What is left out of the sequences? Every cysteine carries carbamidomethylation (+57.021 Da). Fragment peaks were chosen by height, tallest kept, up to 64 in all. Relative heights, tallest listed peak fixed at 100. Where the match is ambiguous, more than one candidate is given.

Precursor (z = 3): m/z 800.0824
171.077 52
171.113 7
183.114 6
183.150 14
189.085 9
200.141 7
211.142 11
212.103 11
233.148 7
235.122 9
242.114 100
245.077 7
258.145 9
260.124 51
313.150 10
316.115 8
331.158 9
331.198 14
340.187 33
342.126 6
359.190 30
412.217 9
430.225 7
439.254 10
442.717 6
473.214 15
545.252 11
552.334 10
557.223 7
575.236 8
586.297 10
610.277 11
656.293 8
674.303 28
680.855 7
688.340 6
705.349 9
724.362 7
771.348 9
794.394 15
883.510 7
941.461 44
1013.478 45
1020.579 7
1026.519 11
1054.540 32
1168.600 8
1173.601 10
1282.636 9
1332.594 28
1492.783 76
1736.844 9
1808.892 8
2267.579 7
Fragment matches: y2+ +IT = 233.15 | y6+ = 705.35 | y9+ +ALH = 1026.52 | y10+ +F = 1173.60 | b2+ +TS = 189.09 | b3+ +A = 260.12 | b4+ +V = 359.19 | b5+ +A = 430.23 | b6+ +D = 545.25 | b7+ +E = 674.30 | b8+ +P = 771.35 | b10+ +IE = 1013.48 | b2-H2O+ = 171.08 | b3-H2O+ = 242.11 | b5-H2O+ = 412.22 | b7-H2O+ = 656.29 | prec-NH3+++ = 794.39 | internal AV = 171.11 | internal PI-CO = 183.15 | internal PI = 211.14 | internal PN = 212.10 | internal DE = 245.08 | internal SAV = 258.15 | internal EPI = 340.19 | internal DEP = 342.13 | internal PIEV = 439.25 | internal PNFN = 473.21 | internal PIEVL = 552.33 | internal PNFNI = 586.30
Top hit: TSAVADEPIEVLFALHPNFNIT
Conf.: almost certain
Calculated mass: 2397.2216 Da
Error: +1.6 ppm
Neutral mass: 2397.225 Da
Stretches of unproven order: T1-S2, I9-E10, V11-L12, A14-H16, P17-N20, I21-T22

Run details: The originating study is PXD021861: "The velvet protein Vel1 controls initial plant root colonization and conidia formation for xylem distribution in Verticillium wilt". The sample material stems from Verticillium dahliae JR2. The sample: strain: JR2; material: mycelium; medium: potato dextrose medium; time: 72 h growth; extract: GFP-Trap affinity pull-down. Proteolysis: trypsin. The instrument was Q Exactive HF. Fragment peaks have been charge-reduced to 1+ wherever their charge could be determined.